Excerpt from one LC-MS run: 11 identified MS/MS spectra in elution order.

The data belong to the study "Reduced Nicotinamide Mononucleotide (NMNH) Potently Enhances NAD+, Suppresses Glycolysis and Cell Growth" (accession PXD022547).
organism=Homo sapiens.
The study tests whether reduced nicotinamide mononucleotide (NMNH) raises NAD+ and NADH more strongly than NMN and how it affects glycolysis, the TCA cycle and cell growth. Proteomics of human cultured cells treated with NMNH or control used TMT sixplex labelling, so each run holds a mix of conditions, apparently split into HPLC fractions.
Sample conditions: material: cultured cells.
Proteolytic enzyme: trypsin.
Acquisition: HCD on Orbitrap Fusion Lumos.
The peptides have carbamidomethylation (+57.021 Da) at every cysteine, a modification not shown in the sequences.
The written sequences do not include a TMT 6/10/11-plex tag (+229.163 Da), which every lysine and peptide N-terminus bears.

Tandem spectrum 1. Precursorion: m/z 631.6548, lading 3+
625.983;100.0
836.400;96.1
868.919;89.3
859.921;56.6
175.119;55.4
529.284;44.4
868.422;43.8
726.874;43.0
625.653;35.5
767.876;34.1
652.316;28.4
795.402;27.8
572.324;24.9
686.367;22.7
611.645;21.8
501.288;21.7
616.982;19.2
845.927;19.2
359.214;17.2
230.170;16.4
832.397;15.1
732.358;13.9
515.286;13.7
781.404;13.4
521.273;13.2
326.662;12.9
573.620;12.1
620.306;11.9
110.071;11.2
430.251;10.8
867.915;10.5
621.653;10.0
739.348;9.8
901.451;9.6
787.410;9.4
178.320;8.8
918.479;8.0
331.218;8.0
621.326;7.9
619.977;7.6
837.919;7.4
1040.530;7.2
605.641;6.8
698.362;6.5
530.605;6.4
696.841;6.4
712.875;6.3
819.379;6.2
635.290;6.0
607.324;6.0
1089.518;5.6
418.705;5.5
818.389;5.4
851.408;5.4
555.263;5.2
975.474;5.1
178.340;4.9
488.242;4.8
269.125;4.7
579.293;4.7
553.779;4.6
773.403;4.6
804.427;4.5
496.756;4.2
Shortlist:
* EAAANTNRPSPGGHER (confidence 99%)
PTMs: only the fixed ones | Theoretical neutral mass: 1891.9452 Da | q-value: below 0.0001 | Precursor neutral mass: 1891.943 Da
Ions assigned: 175.119 = y1 | 555.263 = y5 | 652.316 = y6 | 326.662 = y6²⁺ | 739.348 = y7 | 836.400 = y8 | 418.705 = y8²⁺ | 496.756 = y9²⁺ | 553.779 = y10²⁺ | 696.841 = y13²⁺ | 732.358 = y14²⁺ | 767.876 = y15²⁺ | 359.214 = b1 | 430.251 = b2 | 501.288 = b3 | 572.324 = b4 | 686.367 = b5 | 787.410 = b6 | 901.451 = b7 | 529.284 = b8²⁺ | 621.326 = b10²⁺ | 698.362 = b12²⁺ | 726.874 = b13²⁺ | 795.402 = b14²⁺ | 859.921 = b15²⁺ | 635.290 = y6-NH3 | 818.389 = y8-H2O | 819.379 = y8-NH3 | 975.474 = y9-NH3 | 488.242 = y9-NH3²⁺ | 1089.518 = y10-NH3 | 1040.530 = b8-NH3 | 851.408 = b15-NH3²⁺ | 331.218 = a1 | 625.653 = p-H2O³⁺ | 625.983 = p-NH3³⁺ | 110.071 = imm. H | 230.170 = cleaved tag

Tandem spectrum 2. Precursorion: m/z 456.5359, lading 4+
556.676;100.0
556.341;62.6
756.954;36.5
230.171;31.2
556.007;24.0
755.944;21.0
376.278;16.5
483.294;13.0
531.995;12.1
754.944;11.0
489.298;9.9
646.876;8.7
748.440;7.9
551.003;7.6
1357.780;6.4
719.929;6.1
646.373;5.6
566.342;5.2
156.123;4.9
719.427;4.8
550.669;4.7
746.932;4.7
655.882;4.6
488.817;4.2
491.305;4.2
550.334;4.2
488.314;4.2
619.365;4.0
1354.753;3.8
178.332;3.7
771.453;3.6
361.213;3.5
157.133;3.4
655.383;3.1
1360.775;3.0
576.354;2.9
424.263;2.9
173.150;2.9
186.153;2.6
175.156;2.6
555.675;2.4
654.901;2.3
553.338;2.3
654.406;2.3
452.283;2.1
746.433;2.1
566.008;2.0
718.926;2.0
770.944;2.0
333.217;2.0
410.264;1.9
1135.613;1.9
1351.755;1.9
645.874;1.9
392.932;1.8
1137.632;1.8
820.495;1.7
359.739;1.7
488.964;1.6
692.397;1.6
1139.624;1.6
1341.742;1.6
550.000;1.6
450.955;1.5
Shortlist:
* MKEKQDK (confidence 90%)
PTMs: only the fixed ones | Theoretical neutral mass: 1822.1158 Da | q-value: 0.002 | Precursor neutral mass: 1822.114 Da
Ions assigned: 376.278 = y1 | 491.305 = y2 | 619.365 = y3 | 488.817 = y4²⁺ | 553.338 = y5²⁺ | 488.314 = y6³⁺ | 361.213 = b1 | 359.739 = b2²⁺ | 424.263 = b3²⁺ | 483.294 = b6³⁺ | 333.217 = a1 | 452.283 = p-NH3⁴⁺ | 230.171 = cleaved tag

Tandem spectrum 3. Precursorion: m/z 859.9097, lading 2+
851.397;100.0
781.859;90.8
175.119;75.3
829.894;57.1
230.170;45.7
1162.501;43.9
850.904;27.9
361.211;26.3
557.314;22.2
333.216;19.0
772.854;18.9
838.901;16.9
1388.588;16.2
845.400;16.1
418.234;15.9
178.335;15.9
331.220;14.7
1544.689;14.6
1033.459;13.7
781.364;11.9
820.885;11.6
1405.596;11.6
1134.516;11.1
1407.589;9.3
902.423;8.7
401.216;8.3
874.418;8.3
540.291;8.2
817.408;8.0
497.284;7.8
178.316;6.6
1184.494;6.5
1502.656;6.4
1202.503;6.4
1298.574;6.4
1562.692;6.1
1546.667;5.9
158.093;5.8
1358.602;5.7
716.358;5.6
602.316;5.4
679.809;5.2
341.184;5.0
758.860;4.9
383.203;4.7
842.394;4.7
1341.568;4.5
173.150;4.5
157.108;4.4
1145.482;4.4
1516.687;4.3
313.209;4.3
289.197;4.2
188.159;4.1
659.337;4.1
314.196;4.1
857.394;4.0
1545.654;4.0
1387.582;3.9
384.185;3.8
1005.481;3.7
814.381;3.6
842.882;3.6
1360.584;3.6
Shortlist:
* MGPSGGEGMEPERR (confidence 99%)
PTMs: only the fixed ones | Theoretical neutral mass: 1717.8079 Da | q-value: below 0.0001 | Precursor neutral mass: 1717.805 Da
Ions assigned: 175.119 = y1 | 331.220 = y2 | 557.314 = y4 | 874.418 = y7 | 1358.602 = y13 | 679.809 = y13²⁺ | 361.211 = b1 | 418.234 = b2 | 602.316 = b4 | 659.337 = b5 | 716.358 = b6 | 845.400 = b7 | 902.423 = b8 | 1033.459 = b9 | 1162.501 = b10 | 1388.588 = b12 | 1544.689 = b13 | 772.854 = b13²⁺ | 157.108 = y1-H2O | 158.093 = y1-NH3 | 313.209 = y2-H2O | 314.196 = y2-NH3 | 540.291 = y4-NH3 | 857.394 = y7-NH3 | 333.216 = a1 | 817.408 = a7 | 1134.516 = a10 | 850.904 = p-H2O²⁺ | 851.397 = p-NH3²⁺ | 383.203 = int PER | 230.170 = cleaved tag

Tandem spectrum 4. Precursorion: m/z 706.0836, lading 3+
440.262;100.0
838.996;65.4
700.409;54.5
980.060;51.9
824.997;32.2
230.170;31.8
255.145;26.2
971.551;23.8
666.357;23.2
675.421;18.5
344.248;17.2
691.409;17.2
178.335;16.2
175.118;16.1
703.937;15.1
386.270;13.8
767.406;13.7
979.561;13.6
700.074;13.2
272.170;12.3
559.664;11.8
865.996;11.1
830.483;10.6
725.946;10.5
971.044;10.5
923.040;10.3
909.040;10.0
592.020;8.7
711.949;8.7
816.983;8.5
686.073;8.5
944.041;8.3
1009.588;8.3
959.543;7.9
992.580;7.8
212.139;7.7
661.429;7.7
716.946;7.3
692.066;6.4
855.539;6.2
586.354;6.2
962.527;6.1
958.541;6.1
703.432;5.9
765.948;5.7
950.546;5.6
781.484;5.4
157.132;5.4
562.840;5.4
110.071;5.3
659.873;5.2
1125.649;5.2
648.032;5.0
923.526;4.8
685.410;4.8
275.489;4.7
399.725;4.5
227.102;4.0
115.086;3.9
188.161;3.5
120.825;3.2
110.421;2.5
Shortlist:
* RAEVLGHKTPEPAPR (confidence 99%)
PTMs: only the fixed ones | Theoretical neutral mass: 2115.2319 Da | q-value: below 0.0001 | Precursor neutral mass: 2115.229 Da
Ions assigned: 175.118 = y1 | 272.170 = y2 | 440.262 = y4 | 666.357 = y6 | 767.406 = y7 | 562.840 = y8²⁺ | 659.873 = y10²⁺ | 765.948 = y12²⁺ | 830.483 = y13²⁺ | 865.996 = y14²⁺ | 386.270 = b1 | 586.354 = b3 | 685.410 = b4 | 855.539 = b6 | 992.580 = b7 | 675.421 = b8²⁺ | 725.946 = b9²⁺ | 838.996 = b11²⁺ | 923.040 = b13²⁺ | 971.551 = b14²⁺ | 255.145 = y2-NH3 | 781.484 = b5-NH3 | 716.946 = b9-H2O²⁺ | 700.074 = p-H2O³⁺ | 700.409 = p-NH3³⁺ | 227.102 = int PE | 110.071 = imm. H | 230.170 = cleaved tag

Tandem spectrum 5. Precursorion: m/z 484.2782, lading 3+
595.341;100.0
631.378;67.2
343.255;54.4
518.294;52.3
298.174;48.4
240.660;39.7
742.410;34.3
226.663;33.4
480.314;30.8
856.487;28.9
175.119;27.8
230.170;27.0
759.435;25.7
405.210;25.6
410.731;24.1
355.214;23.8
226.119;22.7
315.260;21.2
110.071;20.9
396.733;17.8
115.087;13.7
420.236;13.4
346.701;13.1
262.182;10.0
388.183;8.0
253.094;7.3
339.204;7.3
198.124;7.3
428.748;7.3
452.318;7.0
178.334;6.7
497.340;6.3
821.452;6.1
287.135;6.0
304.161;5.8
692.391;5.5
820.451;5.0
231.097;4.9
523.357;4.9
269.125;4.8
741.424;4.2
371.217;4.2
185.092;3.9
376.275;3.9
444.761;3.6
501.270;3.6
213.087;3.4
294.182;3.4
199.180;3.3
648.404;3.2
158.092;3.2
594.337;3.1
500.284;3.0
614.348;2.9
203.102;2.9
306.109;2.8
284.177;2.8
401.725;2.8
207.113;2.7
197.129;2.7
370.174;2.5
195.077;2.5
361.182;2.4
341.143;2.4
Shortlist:
* IHDPQLLTER (confidence 99%)
PTMs: only the fixed ones | Theoretical neutral mass: 1449.8143 Da | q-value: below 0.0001 | Precursor neutral mass: 1449.813 Da
Ions assigned: 175.119 = y1 | 304.161 = y2 | 405.210 = y3 | 518.294 = y4 | 631.378 = y5 | 759.435 = y6 | 856.487 = y7 | 428.748 = y7²⁺ | 343.255 = b1 | 480.314 = b2 | 240.660 = b2²⁺ | 595.341 = b3 | 298.174 = b3²⁺ | 692.391 = b4 | 346.701 = b4²⁺ | 820.451 = b5 | 410.731 = b5²⁺ | 158.092 = y1-NH3 | 287.135 = y2-NH3 | 388.183 = y3-NH3 | 500.284 = y4-H2O | 501.270 = y4-NH3 | 614.348 = y5-NH3 | 741.424 = y6-H2O | 742.410 = y6-NH3 | 371.217 = y6-H2O²⁺ | 420.236 = y7-NH3²⁺ | 401.725 = b5-H2O²⁺ | 315.260 = a1 | 452.318 = a2 | 185.092 = int DP-CO | 198.124 = int PQ-CO | 203.102 = int TE-CO | 213.087 = int DP | 226.119 = int PQ | 231.097 = int TE | 253.094 = int HD | 339.204 = int PQL | 341.143 = int DPQ | 110.071 = imm. H | 230.170 = cleaved tag

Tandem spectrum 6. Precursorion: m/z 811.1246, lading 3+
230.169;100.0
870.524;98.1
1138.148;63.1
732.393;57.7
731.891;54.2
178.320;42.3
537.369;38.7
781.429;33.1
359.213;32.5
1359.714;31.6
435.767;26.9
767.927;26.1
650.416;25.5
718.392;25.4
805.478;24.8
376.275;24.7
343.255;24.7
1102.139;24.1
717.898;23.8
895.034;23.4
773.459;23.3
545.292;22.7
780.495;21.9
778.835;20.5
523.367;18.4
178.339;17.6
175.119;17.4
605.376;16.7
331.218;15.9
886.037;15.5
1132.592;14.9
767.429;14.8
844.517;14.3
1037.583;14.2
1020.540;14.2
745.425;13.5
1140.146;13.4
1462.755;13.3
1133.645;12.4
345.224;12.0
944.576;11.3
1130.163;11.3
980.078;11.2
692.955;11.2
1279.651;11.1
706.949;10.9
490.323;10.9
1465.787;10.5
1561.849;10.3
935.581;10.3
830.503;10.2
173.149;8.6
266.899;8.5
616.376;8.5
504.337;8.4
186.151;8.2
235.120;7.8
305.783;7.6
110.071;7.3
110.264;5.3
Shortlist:
* EWVESMGGKVPPATQK (confidence 99%)
PTMs: only the fixed ones | Theoretical neutral mass: 2430.3550 Da | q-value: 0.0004 | Precursor neutral mass: 2430.352 Da
Ions assigned: 376.275 = y1 | 504.337 = y2 | 605.376 = y3 | 773.459 = y5 | 870.524 = y6 | 435.767 = y6²⁺ | 359.213 = b1 | 545.292 = b2 | 1462.755 = b9 | 731.891 = b9²⁺ | 1561.849 = b10 | 781.429 = b10²⁺ | 331.218 = a1 | 616.376 = a3 | 230.169 = cleaved tag | 732.393 = b9²⁺ M+1

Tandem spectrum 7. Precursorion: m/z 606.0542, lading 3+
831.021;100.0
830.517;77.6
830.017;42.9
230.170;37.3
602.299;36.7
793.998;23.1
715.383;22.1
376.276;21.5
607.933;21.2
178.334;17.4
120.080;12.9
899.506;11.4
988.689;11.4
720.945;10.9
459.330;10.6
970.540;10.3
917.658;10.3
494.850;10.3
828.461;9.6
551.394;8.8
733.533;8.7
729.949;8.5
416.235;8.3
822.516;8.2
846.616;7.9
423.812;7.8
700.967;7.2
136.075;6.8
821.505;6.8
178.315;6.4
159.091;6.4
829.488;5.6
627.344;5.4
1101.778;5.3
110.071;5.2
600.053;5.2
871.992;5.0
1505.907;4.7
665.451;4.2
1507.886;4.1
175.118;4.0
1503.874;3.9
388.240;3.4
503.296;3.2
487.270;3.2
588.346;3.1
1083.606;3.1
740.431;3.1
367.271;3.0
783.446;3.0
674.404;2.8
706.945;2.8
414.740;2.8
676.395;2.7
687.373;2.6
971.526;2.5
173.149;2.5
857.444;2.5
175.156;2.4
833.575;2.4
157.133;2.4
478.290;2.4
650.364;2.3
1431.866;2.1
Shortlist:
* GEADILAALKK (confidence 99%)
PTMs: only the fixed ones | Theoretical neutral mass: 1815.1438 Da | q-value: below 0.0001 | Precursor neutral mass: 1815.141 Da
Ions assigned: 376.276 = y1 | 733.533 = y2 | 367.271 = y2²⁺ | 846.616 = y3 | 423.812 = y3²⁺ | 917.658 = y4 | 459.330 = y4²⁺ | 988.689 = y5 | 494.850 = y5²⁺ | 1101.778 = y6 | 551.394 = y6²⁺ | 607.933 = y7²⁺ | 665.451 = y8²⁺ | 700.967 = y9²⁺ | 416.235 = b2 | 487.270 = b3 | 602.299 = b4 | 715.383 = b5 | 828.461 = b6 | 899.506 = b7 | 970.540 = b8 | 720.945 = b10²⁺ | 388.240 = a2 | 600.053 = p-H2O³⁺ | 230.170 = cleaved tag

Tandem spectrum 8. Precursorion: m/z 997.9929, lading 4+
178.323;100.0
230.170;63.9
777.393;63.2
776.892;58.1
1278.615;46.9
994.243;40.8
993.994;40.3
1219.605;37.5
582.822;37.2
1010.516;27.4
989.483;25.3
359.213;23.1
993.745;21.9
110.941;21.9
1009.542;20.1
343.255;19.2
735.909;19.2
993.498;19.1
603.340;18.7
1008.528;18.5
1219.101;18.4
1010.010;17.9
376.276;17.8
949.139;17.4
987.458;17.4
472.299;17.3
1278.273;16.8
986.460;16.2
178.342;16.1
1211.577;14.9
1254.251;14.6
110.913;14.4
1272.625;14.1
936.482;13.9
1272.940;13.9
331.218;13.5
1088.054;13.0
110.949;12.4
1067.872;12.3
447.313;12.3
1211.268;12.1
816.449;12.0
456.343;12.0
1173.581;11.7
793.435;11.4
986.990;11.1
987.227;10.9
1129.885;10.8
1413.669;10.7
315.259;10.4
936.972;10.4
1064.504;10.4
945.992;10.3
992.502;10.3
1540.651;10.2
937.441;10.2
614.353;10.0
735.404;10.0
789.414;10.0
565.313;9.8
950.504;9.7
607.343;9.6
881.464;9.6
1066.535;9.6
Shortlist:
* ELMWLNEKEEEEVGFDWSDRNTNMTAK (confidence 99%)
PTMs: only the fixed ones | Theoretical neutral mass: 3987.9591 Da | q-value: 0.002 | Precursor neutral mass: 3987.942 Da
Ions assigned: 376.276 = y1 | 447.313 = y2 | 793.435 = y5 | 1008.528 = y7 | 582.822 = y8²⁺ | 776.892 = y11²⁺ | 359.213 = b1 | 472.299 = b2 | 603.340 = b3 | 789.414 = b4 | 816.449 = b9²⁺ | 1010.010 = b12²⁺ | 1088.054 = b14²⁺ | 1219.101 = b16²⁺ | 936.482 = b11-H2O²⁺ | 936.972 = b11-NH3²⁺ | 331.218 = a1 | 993.498 = p-H2O⁴⁺ | 993.745 = p-NH3⁴⁺ | 230.170 = cleaved tag | 777.393 = y11²⁺ M+1 | 993.994 = p-NH3⁴⁺ M+1 | 994.243 = p-NH3⁴⁺ M+2 | 1010.516 = b12²⁺ M+1 | 1219.605 = b16²⁺ M+1

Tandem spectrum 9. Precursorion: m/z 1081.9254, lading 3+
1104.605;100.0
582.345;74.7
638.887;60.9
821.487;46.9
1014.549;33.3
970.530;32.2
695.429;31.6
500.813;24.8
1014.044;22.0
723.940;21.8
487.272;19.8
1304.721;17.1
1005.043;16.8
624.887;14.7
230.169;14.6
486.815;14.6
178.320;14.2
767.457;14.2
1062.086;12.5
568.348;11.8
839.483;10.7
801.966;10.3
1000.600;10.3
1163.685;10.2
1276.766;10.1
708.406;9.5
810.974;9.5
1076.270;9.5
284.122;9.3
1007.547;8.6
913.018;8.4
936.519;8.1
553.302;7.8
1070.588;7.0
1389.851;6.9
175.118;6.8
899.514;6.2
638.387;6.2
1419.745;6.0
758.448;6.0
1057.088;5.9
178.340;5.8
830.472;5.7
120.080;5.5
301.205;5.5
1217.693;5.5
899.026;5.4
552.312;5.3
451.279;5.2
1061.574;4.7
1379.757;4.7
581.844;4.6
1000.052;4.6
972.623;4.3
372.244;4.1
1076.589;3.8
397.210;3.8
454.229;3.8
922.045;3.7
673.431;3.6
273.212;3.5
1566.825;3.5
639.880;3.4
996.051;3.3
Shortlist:
* AADKGVYIIGSSGFDSIPADLGVIYTR (confidence 99%)
PTMs: only the fixed ones | Theoretical neutral mass: 3242.7593 Da | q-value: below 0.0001 | Precursor neutral mass: 3242.754 Da
Ions assigned: 175.118 = y1 | 552.312 = y4 | 708.406 = y6 | 821.487 = y7 | 936.519 = y8 | 1007.547 = y9 | 1104.605 = y10 | 1217.693 = y11 | 1304.721 = y12 | 1419.745 = y13 | 1566.825 = y14 | 301.205 = b1 | 372.244 = b2 | 487.272 = b3 | 451.279 = b5²⁺ | 500.813 = b6²⁺ | 1163.685 = b7 | 582.345 = b7²⁺ | 1276.766 = b8 | 638.887 = b8²⁺ | 1389.851 = b9 | 695.429 = b9²⁺ | 723.940 = b10²⁺ | 767.457 = b11²⁺ | 810.974 = b12²⁺ | 839.483 = b13²⁺ | 913.018 = b14²⁺ | 970.530 = b15²⁺ | 1014.044 = b16²⁺ | 1070.588 = b17²⁺ | 758.448 = b11-H2O²⁺ | 801.966 = b12-H2O²⁺ | 830.472 = b13-H2O²⁺ | 1005.043 = b16-H2O²⁺ | 1061.574 = b17-H2O²⁺ | 273.212 = a1 | 284.122 = int PAD | 397.210 = int IPAD | 454.229 = int PADLG | 553.302 = int PADLGV | 120.080 = imm. F | 230.169 = cleaved tag | 1014.549 = b16²⁺ M+1

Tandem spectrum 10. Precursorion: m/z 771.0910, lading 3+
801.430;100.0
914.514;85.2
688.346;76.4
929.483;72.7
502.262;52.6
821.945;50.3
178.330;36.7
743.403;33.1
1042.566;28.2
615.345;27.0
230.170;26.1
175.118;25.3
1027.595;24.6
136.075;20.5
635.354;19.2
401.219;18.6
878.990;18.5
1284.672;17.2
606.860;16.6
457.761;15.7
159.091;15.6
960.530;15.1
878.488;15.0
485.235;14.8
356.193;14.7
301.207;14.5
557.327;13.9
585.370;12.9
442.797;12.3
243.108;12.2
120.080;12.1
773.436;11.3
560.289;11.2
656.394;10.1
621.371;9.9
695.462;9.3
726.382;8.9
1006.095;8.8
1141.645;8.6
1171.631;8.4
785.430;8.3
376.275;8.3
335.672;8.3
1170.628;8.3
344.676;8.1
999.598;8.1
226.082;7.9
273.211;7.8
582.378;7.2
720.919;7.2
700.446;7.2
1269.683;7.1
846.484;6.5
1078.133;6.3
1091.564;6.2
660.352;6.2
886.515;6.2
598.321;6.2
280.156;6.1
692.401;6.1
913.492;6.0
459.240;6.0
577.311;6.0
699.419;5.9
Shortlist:
* DNTQLLINQLWQLPTER (confidence 99%)
PTMs: only the fixed ones | Theoretical neutral mass: 2310.2535 Da | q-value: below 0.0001 | Precursor neutral mass: 2310.251 Da
Ions assigned: 175.118 = y1 | 502.262 = y4 | 615.345 = y5 | 743.403 = y6 | 929.483 = y7 | 1042.566 = y8 | 1170.628 = y9 | 1284.672 = y10 | 459.240 = b2 | 560.289 = b3 | 688.346 = b4 | 801.430 = b5 | 914.514 = b6 | 1027.595 = b7 | 1141.645 = b8 | 485.235 = y4-NH3 | 598.321 = y5-NH3 | 726.382 = y6-NH3 | 660.352 = a4 | 773.436 = a5 | 886.515 = a6 | 999.598 = a7 | 243.108 = int NQ | 356.193 = int INQ | 159.091 = imm. W | 230.170 = cleaved tag | 1171.631 = y9 M+1

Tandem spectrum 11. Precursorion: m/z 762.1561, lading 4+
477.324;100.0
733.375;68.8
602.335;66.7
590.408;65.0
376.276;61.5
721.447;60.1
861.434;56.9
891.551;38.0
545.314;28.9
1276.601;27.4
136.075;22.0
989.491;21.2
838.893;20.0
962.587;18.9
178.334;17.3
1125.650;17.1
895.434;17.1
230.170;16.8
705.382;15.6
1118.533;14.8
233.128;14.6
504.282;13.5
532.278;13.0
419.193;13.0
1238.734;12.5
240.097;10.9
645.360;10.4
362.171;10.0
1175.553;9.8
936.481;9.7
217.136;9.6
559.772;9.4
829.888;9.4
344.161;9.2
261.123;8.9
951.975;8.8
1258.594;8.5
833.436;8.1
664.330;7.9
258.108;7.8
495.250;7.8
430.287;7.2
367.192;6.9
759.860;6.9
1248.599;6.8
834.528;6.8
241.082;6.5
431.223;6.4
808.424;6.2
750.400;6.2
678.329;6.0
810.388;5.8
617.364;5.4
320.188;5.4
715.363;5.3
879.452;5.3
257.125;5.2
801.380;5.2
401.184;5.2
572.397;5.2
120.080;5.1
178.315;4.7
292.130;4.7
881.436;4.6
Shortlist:
* TVDGMQQEGTPYTGILYAGIMLTK (confidence 99%)
PTMs: only the fixed ones | Theoretical neutral mass: 3044.5968 Da | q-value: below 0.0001 | Precursor neutral mass: 3044.595 Da
Ions assigned: 376.276 = y1 | 477.324 = y2 | 590.408 = y3 | 721.447 = y4 | 834.528 = y5 | 891.551 = y6 | 962.587 = y7 | 1125.650 = y8 | 1238.734 = y9 | 430.287 = b2 | 545.314 = b3 | 602.335 = b4 | 733.375 = b5 | 861.434 = b6 | 989.491 = b7 | 1118.533 = b8 | 1175.553 = b9 | 1276.601 = b10 | 572.397 = y3-H2O | 715.363 = b5-H2O | 1258.594 = b10-H2O | 705.382 = a5 | 833.436 = a6 | 233.128 = int PY-CO | 240.097 = int QE-H2O | 257.125 = int QQ | 258.108 = int QE | 261.123 = int PY | 292.130 = int YAG | 344.161 = int TPY-H2O | 362.171 = int TPY | 419.193 = int GTPY | 532.278 = int PYTGI | 645.360 = int PYTGIL | 136.075 = imm. Y | 230.170 = cleaved tag